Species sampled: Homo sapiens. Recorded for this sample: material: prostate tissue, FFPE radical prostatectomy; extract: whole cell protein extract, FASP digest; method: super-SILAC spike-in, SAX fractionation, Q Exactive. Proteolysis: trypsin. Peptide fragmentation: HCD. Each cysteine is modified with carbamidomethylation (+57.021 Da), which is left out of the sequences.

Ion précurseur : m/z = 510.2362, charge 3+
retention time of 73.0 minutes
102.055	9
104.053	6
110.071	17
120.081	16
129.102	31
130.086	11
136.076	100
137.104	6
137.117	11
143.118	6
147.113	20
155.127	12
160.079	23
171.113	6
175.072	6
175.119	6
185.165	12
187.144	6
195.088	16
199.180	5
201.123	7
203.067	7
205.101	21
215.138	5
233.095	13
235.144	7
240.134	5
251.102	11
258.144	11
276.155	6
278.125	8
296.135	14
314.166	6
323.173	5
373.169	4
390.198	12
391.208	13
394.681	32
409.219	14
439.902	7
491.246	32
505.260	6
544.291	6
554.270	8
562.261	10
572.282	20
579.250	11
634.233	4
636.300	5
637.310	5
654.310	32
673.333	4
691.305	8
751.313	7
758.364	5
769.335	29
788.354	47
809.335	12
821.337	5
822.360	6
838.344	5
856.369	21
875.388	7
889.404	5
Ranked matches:
* GHTLYTSDYTNEK, probability 0.99
Mods: none | Elemental formula: C66H97N17O25 | Monoisotopic mass: 1527.6842 Da | Protein: Rho GTPase-activating protein 12 (ARHGAP12, Q8IWW6) | Observed mass: 1527.687 Da
Peak annotations:
  102.055 imm(E)
  110.071 imm(H)
  129.102 y1-H2O
  130.086 y1-NH3
  136.076 imm(Y)
  147.113 y1
  175.072 SD-CO internal
  187.144 TL-CO internal
  195.088 b2
  203.067 SD internal
  215.138 TL internal
  258.144 y2-H2O
  276.155 y2
  278.125 b3-H2O
  296.135 b3
  373.169 y3-NH3
  390.198 y3
  391.208 b4-H2O
  409.219 b4
  491.246 y4
  544.291 a5
  554.270 b5-H2O
  572.282 b5
  636.300 y5-H2O
  654.310 y5
  673.333 b6
  769.335 y6
  856.369 y7
  875.388 b8